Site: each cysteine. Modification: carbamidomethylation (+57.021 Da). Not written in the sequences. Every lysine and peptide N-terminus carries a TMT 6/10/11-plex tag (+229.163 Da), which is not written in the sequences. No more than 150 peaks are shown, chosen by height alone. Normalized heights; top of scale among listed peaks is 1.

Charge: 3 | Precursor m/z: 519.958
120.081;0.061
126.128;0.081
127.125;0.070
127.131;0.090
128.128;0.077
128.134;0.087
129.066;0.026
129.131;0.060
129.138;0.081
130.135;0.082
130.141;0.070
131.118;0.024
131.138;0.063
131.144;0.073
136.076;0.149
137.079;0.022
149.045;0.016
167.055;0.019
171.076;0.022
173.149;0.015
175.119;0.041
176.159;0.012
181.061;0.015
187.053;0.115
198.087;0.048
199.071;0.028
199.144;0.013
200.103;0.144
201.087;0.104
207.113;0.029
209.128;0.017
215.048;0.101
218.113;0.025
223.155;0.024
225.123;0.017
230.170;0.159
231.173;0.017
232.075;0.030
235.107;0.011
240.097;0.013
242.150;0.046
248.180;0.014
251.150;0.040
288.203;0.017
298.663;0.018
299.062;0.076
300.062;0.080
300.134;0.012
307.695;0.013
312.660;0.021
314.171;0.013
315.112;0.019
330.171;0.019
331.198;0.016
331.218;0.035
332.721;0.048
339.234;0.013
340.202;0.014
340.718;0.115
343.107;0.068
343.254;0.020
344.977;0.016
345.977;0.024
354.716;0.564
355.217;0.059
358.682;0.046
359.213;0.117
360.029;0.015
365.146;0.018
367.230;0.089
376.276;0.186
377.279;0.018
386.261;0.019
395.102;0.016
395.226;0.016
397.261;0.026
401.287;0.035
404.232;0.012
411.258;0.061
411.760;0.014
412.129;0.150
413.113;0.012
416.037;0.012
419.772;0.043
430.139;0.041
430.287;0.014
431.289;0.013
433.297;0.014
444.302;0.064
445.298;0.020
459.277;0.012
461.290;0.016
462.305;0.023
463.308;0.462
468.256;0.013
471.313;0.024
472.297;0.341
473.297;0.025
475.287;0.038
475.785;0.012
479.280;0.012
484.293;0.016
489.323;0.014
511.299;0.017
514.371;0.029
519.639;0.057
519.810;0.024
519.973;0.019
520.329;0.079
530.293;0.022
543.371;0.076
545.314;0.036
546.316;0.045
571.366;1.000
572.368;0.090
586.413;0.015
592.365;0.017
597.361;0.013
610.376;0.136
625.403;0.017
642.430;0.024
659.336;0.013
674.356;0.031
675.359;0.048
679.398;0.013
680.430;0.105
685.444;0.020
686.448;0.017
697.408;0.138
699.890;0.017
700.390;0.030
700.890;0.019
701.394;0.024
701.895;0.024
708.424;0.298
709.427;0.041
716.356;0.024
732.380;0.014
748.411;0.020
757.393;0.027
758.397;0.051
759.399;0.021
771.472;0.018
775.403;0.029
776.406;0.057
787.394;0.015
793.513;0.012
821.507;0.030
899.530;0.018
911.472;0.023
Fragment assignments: y1 175.119, y2 288.203, y3 401.287, y4 514.371, y5 642.430, y6 771.472, y8 899.530, b1 367.230, b2 530.293, b3 659.336, b3 2+ 330.171, b4 716.356, b4 2+ 358.682, b5 787.394, y5-NH3 625.403, a1 339.234, a5 759.399, imm. Y 136.076, tag ion 230.170, tag reporter 126.128, tag reporter 127.125, tag reporter 127.131, tag reporter 128.128, tag reporter 128.134, tag reporter 129.131, tag reporter 129.138, tag reporter 130.135, tag reporter 130.141, tag reporter 131.138, tag reporter 131.144, imm. Y isotope 137.079, tag ion isotope 231.173
Sequences that fit:
  HYEGAEQILIR [probable]
Chemical formula: C67[13C]4H113N18[15N]O20; Matched intensity: 19%; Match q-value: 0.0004

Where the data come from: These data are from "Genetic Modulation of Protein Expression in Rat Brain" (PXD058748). The sample is from Rattus norvegicus. Conditions of this sample: material: whole brain. Digestion: trypsin. Peptides were fragmented with HCD and the spectra were recorded on Orbitrap Fusion.